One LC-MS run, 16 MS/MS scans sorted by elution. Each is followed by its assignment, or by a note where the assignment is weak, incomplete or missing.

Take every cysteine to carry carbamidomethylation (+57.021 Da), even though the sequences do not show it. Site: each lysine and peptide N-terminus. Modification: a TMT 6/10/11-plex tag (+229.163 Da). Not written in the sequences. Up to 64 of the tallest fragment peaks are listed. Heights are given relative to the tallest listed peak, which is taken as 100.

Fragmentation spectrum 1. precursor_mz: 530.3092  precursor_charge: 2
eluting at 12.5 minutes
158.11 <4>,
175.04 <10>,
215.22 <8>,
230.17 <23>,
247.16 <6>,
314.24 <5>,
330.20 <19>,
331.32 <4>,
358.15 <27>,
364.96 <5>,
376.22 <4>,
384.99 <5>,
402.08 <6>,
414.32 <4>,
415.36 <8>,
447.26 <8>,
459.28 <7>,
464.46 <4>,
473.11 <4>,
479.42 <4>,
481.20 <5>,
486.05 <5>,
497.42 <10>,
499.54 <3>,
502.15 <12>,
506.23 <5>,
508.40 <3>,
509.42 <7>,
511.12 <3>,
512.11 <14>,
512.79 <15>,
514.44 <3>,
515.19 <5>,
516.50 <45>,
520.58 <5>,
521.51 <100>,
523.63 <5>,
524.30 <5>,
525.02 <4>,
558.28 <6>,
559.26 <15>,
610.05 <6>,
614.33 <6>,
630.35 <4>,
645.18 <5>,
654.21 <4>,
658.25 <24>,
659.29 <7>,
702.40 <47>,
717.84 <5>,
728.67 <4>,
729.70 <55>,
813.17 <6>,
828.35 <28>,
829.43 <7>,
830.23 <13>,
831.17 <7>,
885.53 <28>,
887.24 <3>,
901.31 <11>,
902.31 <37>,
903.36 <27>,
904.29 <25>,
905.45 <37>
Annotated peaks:
175.04: y(1)
402.08: y(4)
558.28: y(6)
645.18: y(7)
702.40: y(8)
358.15: b(1)
415.36: b(2)
502.15: b(3)
559.26: b(4)
658.25: b(5)
828.35: b(7)
885.53: b(8)
158.11: y(1)-NH3
330.20: a(1)
630.35: a(5)
521.51: p-H2O++
659.29: b(5) 13C
829.43: b(7) 13C
Candidate peptides:
1. QGSGVAVGR	confident
Mass error: +0.3 ppm

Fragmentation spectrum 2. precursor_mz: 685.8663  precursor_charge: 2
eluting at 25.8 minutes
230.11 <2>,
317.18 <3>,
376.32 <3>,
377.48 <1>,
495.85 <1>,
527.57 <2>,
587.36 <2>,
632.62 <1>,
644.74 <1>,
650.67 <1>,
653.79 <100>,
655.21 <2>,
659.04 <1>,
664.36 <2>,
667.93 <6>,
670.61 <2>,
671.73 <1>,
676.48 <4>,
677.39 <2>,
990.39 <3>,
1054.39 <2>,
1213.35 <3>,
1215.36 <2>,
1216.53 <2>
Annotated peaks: no assignments
Candidate peptides: no confident match

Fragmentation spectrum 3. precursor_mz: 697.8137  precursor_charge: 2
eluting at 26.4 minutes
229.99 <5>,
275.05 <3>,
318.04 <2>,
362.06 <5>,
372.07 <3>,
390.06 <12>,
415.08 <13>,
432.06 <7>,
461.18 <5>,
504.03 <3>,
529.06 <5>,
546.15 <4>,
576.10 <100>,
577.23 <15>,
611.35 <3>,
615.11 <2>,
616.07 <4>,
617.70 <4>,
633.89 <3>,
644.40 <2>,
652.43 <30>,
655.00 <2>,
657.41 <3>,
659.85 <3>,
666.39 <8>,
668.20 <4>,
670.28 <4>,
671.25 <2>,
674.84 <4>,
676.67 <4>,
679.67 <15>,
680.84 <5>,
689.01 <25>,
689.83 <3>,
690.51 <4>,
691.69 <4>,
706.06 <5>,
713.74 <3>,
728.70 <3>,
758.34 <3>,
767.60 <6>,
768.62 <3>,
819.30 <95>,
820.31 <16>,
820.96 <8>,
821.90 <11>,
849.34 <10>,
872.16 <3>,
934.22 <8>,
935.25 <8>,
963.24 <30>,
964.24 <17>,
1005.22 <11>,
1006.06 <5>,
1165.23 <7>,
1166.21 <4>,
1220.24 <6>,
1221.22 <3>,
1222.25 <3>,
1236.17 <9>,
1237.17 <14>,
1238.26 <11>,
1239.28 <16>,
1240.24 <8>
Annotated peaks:
432.06: y(3)
546.15: y(4)
706.06: y(5)
819.30: y(6)
934.22: y(7)
1005.22: y(8)
390.06: b(1)
461.18: b(2)
576.10: b(3)
849.34: b(5)
963.24: b(6)
1220.24: b(8)
318.04: y(2)-NH3
415.08: y(3)-NH3
529.06: y(4)-NH3
362.06: a(1)
577.23: b(3) 13C
820.31: y(6) 13C
964.24: b(6) 13C
1006.06: y(8) 13C
1221.22: b(8) 13C
Candidate peptides:
1. CADICNPCR	confident
Mass error: +1.8 ppm

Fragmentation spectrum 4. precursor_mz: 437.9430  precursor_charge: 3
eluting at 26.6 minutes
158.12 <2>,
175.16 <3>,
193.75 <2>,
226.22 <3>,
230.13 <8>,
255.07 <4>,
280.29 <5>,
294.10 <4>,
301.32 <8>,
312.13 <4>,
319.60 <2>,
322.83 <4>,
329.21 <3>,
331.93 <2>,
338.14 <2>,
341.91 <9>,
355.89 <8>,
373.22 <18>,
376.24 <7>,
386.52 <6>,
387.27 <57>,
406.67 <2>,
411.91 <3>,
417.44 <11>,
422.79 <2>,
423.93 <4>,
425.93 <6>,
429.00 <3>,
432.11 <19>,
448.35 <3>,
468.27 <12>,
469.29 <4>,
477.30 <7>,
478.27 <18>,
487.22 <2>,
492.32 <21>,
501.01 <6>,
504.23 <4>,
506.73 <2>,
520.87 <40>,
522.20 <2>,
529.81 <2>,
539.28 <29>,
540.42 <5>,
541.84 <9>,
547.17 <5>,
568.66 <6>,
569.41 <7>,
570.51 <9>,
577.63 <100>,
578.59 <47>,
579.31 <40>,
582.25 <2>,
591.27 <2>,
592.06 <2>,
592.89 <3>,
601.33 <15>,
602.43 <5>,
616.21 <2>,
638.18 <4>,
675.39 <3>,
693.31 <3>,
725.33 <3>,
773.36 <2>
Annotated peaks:
175.16: y(1)
329.21: y(3)
539.28: y(5)
725.33: y(7)
387.27: b(3)++
492.32: b(5)++
520.87: b(6)++
569.41: b(7)++
432.11: p-H2O+++
540.42: y(5) 13C
Candidate peptides:
1. KGEPLGPR	leaning

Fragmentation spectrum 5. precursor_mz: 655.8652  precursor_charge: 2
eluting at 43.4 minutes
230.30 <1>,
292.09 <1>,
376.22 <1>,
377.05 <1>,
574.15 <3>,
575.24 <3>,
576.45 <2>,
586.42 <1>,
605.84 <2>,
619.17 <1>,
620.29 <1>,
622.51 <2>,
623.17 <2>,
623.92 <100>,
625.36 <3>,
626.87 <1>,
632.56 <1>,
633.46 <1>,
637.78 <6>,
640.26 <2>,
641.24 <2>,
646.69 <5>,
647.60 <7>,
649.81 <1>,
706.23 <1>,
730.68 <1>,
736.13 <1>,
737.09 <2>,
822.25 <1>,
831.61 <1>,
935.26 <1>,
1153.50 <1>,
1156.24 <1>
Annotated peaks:
575.24: y(3)
646.69: p-H2O++
Candidate peptides:
1. M[Oxidation]VEMQAK	fairly confident
Mass error: +1.4 ppm
Protein: Kinesin-like protein KIF3A (Kif3a, P28741)
Species: Mus musculus

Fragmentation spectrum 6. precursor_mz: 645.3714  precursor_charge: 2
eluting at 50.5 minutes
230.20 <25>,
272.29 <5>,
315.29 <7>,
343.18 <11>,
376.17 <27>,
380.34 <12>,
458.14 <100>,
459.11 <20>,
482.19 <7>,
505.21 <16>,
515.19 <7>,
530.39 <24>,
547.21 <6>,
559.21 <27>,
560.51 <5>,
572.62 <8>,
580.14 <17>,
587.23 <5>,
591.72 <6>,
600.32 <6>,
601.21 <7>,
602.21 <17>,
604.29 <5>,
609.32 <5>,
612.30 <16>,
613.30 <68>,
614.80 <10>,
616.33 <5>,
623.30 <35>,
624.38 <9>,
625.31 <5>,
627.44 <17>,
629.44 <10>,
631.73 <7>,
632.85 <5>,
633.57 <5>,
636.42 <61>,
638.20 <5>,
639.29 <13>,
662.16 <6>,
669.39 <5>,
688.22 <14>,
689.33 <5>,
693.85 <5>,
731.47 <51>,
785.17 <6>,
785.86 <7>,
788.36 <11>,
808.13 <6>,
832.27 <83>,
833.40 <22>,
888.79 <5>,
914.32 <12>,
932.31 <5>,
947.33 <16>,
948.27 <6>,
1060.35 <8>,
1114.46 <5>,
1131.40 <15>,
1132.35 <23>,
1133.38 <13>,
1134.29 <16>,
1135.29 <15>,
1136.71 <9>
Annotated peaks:
376.17: y(1)
505.21: y(2)
731.47: y(4)
832.27: y(5)
947.33: y(6)
343.18: b(1)
458.14: b(2)
559.21: b(3)
914.32: b(6)
616.33: y(3)-H2O
638.20: b(4)-H2O
315.29: a(1)
636.42: p-H2O++
459.11: b(2) 13C
833.40: y(5) 13C
948.27: y(6) 13C
Candidate peptides:
1. LDTPEEK	tentative

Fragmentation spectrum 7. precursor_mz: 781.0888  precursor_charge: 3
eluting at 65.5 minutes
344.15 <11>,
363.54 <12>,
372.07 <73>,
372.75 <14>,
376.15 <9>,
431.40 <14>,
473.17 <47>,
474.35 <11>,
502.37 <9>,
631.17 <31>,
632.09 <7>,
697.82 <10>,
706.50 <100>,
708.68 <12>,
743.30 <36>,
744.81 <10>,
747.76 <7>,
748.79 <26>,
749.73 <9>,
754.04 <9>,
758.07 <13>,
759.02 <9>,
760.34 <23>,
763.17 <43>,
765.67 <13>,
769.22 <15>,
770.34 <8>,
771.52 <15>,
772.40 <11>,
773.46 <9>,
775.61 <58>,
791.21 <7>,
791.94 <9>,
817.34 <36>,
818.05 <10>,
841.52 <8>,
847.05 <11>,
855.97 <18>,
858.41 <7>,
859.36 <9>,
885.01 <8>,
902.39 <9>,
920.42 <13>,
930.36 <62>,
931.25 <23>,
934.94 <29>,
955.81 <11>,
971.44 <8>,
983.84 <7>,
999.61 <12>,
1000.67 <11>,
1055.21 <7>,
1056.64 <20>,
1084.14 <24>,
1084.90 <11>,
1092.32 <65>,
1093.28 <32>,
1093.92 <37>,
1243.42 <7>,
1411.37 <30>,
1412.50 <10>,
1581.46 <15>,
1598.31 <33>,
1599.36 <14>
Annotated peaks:
376.15: y(1)
473.17: y(2)
743.30: y(4)
372.07: y(4)++
858.41: y(5)
971.44: y(6)
1243.42: y(9)
1411.37: y(11)
706.50: y(11)++
763.17: y(12)++
791.94: y(13)++
855.97: y(14)++
920.42: y(15)++
955.81: y(16)++
999.61: y(17)++
344.15: b(1)
631.17: b(4)
760.34: b(5)
817.34: b(6)
930.36: b(7)
934.94: b(16)++
983.84: b(17)++
847.05: y(14)-H2O++
902.39: a(7)
474.35: y(2) 13C
632.09: b(4) 13C
931.25: b(7) 13C
1412.50: y(11) 13C
Candidate peptides:
1. NSAEEGLPANSALDNRPK	confident
Mass error: +0.3 ppm
Protein: 1-phosphatidylinositol 3-phosphate 5-kinase (Pikfyve, Q9Z1T6)
Species: Mus musculus

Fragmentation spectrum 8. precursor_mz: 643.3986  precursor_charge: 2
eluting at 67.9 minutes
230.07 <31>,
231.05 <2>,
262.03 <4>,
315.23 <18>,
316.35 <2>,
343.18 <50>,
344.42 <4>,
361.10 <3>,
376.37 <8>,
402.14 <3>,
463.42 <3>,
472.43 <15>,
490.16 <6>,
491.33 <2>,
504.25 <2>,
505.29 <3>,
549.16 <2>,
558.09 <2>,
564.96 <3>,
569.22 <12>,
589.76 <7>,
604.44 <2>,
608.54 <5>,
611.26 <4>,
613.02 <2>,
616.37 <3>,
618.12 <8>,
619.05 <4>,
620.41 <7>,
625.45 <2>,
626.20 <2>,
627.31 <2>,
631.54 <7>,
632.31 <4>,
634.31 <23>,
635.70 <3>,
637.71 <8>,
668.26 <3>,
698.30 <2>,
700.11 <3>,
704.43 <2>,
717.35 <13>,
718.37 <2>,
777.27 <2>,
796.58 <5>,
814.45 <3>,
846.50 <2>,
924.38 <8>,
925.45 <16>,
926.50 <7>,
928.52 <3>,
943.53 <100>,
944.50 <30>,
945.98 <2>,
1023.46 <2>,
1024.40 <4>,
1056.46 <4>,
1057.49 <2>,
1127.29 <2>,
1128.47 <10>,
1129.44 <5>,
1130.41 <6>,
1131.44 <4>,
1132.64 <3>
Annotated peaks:
376.37: y(1)
490.16: y(2)
618.12: y(3)
717.35: y(4)
846.50: y(5)
943.53: y(6)
343.18: b(1)
569.22: b(3)
668.26: b(4)
796.58: b(5)
925.45: y(6)-H2O
315.23: a(1)
472.43: y(6)++ or y(2)-H2O
634.31: p-H2O++
491.33: y(2) 13C
619.05: y(3) 13C
718.37: y(4) 13C
944.50: y(6) 13C
Candidate peptides:
1. LPEVQNK	fairly confident
Mass error: +1.5 ppm

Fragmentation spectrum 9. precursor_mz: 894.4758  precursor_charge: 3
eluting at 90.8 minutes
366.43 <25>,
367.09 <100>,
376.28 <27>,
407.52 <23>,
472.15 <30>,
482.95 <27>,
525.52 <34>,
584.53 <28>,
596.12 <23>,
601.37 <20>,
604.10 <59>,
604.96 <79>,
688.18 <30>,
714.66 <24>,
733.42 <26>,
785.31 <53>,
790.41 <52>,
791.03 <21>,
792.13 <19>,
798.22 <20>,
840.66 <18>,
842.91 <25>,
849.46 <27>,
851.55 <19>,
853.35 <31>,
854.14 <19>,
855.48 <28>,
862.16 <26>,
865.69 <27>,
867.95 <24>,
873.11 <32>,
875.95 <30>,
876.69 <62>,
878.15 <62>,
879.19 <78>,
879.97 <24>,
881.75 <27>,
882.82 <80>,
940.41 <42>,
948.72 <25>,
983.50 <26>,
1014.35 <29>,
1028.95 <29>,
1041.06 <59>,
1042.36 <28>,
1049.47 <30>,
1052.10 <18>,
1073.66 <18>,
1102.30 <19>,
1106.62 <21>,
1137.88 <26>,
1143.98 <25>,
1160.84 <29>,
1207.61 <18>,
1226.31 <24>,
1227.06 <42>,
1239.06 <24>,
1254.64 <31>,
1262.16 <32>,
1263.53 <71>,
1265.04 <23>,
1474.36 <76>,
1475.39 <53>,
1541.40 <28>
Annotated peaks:
376.28: y(1)
733.42: y(2)
367.09: y(2)++
1049.47: y(5)
525.52: y(5)++
1106.62: y(6)
1207.61: y(7)
790.41: y(11)++
948.72: y(14)++
1041.06: y(16)++
472.15: b(2)
601.37: b(3)
785.31: b(5)
1102.30: b(8)
604.10: y(13)+++ or y(7)++
Candidate peptides:
1. LEEALSTEGAEDTGNSDKK	confident
Mass error: +1.6 ppm
Protein: Protein phosphatase 1G (Ppm1g, Q61074)
Species: Mus musculus

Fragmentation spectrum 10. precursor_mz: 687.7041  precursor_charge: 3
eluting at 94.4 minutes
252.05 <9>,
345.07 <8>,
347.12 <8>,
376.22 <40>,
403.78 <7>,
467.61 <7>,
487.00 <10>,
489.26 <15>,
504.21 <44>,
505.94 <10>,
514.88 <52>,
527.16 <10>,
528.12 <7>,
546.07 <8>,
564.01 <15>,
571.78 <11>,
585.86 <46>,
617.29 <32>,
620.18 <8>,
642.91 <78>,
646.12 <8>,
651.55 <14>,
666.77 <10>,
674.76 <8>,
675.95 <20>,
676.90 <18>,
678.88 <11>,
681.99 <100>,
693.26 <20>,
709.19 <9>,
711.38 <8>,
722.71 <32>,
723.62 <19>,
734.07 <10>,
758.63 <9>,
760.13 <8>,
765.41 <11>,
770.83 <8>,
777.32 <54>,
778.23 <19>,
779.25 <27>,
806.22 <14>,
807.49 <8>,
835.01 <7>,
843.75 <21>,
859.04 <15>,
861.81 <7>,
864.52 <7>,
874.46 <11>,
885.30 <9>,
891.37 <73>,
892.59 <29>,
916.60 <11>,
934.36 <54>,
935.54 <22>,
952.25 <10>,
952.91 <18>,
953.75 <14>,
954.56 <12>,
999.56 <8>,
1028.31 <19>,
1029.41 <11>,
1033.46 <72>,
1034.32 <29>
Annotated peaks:
376.22: y(1)
504.21: y(2)
617.29: y(3)
777.32: y(4)
891.37: y(5)
1028.31: y(6)
514.88: y(6)++
758.63: y(10)++
859.04: y(12)++
345.07: b(1)
546.07: b(3)
693.26: b(4)
347.12: b(4)++
806.22: b(5)
403.78: b(5)++
934.36: b(6)
467.61: b(6)++
1033.46: b(7)
585.86: b(8)++
642.91: b(9)++
722.71: b(10)++
779.25: b(11)++
681.99: p-H2O+++
778.23: y(4) 13C
935.54: b(6) 13C
1029.41: y(6) 13C
1034.32: b(7) 13C
Candidate peptides:
1. DNSFLQVHNCIQK	confident
Mass error: +1.3 ppm

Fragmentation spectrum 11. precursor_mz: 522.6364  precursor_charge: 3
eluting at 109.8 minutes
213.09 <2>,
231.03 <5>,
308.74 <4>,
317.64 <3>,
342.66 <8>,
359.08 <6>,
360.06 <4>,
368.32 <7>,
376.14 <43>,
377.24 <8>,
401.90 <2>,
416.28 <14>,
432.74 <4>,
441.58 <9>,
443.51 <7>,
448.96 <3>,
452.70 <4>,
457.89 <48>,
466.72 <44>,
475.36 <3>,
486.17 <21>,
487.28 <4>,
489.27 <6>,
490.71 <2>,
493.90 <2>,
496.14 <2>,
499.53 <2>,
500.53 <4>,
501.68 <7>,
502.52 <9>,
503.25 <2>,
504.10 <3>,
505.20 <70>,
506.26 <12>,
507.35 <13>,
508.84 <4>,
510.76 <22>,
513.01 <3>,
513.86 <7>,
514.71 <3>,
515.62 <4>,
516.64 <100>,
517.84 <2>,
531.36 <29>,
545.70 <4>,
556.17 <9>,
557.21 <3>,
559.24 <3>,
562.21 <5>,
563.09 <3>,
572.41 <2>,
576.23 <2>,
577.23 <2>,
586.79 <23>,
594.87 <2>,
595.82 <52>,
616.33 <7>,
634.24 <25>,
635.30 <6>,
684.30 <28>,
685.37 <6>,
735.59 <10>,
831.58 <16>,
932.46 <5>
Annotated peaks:
376.14: y(1)
505.20: y(2)
634.24: y(3)
368.32: y(4)++
441.58: y(5)++
562.21: y(7)++
556.17: b(3)
684.30: b(4)
342.66: b(4)++
831.58: b(5)
416.28: b(5)++
932.46: b(6)
466.72: b(6)++
531.36: b(7)++
595.82: b(8)++
616.33: y(3)-H2O
457.89: b(6)-H2O++
586.79: b(8)-H2O++
516.64: p-H2O+++
377.24: y(1) 13C
506.26: y(2) 13C
557.21: b(3) 13C
635.30: y(3) 13C
685.37: b(4) 13C
Candidate peptides:
1. NVLQFTEEK	confident
Mass error: +0.5 ppm

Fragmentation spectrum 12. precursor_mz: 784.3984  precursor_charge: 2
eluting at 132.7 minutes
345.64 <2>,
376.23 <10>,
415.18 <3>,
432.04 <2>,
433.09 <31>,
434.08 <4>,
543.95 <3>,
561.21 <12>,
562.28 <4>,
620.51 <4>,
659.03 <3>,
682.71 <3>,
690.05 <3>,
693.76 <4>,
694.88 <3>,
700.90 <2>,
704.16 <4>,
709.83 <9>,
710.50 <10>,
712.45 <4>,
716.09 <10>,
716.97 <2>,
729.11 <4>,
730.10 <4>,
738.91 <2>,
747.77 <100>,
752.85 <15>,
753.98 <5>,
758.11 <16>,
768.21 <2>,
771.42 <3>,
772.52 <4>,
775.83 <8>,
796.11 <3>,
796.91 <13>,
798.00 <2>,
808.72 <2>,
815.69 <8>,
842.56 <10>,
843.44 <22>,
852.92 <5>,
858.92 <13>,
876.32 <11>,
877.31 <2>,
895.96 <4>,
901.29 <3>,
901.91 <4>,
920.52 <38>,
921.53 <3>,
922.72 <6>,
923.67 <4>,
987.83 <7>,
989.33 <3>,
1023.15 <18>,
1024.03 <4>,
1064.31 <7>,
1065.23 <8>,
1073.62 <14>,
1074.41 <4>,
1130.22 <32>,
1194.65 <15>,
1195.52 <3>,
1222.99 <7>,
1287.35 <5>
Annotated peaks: no assignments
Candidate peptides: no peptide assigned

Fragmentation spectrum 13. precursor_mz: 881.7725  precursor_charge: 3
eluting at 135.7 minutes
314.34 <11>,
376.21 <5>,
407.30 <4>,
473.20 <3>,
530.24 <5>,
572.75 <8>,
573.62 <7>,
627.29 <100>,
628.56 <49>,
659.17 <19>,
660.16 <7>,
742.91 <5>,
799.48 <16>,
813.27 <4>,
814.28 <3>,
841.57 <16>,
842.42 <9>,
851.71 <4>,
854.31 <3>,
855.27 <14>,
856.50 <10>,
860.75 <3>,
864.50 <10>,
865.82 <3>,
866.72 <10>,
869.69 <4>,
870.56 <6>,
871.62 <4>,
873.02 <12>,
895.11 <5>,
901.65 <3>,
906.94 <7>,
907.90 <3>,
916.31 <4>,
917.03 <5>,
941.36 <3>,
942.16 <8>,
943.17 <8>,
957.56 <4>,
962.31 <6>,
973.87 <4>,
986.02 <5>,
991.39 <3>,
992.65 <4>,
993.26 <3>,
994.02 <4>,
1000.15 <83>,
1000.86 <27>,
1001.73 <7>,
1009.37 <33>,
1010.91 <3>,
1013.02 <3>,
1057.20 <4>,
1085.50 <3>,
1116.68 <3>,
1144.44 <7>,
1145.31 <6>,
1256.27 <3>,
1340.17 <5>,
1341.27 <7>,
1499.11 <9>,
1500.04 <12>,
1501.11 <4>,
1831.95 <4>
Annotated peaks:
376.21: y(1)
627.29: y(4)
314.34: y(4)++
813.27: y(5)
407.30: y(5)++
1144.44: y(8)
572.75: y(8)++
659.17: b(4)
855.27: b(6)
628.56: b(10)++
1009.37: b(16)++
906.94: b(15)-H2O++
1000.15: b(16)-H2O++
660.16: b(4) 13C
1145.31: y(8) 13C
Candidate peptides:
1. DQGEPVSPSEDEPFSWPGPK	fairly confident
Mass error: +1.9 ppm
Protein: Rho GTPase-activating protein 21 (Arhgap21, Q6DFV3)
Species: Mus musculus

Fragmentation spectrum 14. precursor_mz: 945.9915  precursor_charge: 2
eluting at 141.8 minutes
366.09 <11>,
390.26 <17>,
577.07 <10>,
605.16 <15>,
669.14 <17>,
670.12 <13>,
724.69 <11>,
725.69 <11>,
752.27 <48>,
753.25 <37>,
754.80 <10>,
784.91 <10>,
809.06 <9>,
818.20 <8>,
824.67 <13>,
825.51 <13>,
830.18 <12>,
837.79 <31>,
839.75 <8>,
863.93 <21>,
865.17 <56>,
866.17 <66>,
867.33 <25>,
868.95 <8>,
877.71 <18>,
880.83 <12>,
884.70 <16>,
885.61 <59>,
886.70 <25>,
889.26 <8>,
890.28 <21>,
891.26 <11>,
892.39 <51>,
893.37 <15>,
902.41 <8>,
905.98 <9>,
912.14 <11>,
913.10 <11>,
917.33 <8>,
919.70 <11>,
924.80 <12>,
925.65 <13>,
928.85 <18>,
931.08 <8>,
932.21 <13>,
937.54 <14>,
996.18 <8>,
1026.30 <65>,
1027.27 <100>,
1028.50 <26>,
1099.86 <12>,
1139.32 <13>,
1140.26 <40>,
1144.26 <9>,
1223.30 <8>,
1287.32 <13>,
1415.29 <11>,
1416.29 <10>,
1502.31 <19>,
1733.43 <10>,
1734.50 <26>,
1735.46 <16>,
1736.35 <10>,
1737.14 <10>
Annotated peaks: no assignments
Candidate peptides: no peptide assigned

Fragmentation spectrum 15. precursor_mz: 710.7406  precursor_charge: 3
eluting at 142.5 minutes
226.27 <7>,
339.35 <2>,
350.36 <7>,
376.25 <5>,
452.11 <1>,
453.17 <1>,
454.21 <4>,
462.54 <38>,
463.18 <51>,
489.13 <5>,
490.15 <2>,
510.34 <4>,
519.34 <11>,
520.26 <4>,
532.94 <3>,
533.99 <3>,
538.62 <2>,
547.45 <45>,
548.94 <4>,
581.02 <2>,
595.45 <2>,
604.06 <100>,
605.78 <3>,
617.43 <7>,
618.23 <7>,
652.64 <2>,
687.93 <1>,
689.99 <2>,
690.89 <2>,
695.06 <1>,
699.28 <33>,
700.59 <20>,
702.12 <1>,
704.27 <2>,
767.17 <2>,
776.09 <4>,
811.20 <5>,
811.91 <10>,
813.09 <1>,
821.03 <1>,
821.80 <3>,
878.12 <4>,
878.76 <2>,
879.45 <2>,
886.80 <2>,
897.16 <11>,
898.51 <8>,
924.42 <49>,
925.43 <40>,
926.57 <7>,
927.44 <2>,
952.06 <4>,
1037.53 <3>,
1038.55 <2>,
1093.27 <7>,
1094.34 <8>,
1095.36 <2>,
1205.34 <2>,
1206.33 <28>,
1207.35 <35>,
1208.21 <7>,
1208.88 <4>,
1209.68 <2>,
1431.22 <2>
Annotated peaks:
489.13: y(2)
699.28: y(4)
924.42: y(6)
463.18: y(6)++
1037.53: y(7)
519.34: y(7)++
617.43: y(9)++
897.16: b(6)
1093.27: b(8)
547.45: b(8)++
1206.33: b(9)
604.06: b(9)++
652.64: b(10)++
1038.55: y(7) 13C
Candidate peptides:
1. EAYGSCPVLPQPILK	confident
Mass error: +1.8 ppm
Protein: non-specific serine/threonine protein kinase (Araf, E9Q0P8)
Species: Mus musculus

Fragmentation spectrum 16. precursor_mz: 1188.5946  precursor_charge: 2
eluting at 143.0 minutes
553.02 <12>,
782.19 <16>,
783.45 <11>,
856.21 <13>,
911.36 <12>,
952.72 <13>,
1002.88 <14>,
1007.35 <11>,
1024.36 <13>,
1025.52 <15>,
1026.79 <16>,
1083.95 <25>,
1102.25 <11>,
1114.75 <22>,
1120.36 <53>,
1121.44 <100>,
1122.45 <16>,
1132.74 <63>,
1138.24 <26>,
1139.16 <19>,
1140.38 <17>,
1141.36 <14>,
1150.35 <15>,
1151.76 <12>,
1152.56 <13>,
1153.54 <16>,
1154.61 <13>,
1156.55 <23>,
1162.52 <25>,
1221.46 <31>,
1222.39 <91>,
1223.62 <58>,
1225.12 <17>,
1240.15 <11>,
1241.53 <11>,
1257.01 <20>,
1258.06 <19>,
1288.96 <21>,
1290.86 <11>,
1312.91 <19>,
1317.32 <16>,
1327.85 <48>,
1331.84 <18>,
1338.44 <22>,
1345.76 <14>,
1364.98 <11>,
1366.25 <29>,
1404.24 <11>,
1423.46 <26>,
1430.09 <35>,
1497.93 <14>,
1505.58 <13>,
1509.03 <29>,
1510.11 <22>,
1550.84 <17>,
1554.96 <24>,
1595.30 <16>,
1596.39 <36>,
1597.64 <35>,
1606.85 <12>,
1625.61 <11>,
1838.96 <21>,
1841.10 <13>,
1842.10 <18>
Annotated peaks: no assignments
Candidate peptides: no confident match

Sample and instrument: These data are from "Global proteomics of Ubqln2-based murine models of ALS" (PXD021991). The study's record names Homo sapiens and Mus musculus. The study asks how loss or mutation of the proteasome shuttle UBQLN2, linked to familial ALS/FTD, changes the proteome of mouse neural tissue. This dataset is one TMT10-plex of hippocampus from Ubqln2 knockout and wild-type littermate male mice. It was split into 12 high-pH reversed-phase fractions, each analysed by SPS-MS3. Urea lysis, reduction/alkylation, methanol-chloroform precipitation, LysC/trypsin digestion, TMT10-plex labelling, basic-pH reversed-phase fractionation (12 fractions), nanoLC C18 with SPS-MS3 on an Orbitrap Fusion. Proteins were proteolysed with trypsin. Fragment ions were generated by CID. MS2 resolution: low (0.5 m/z tolerance).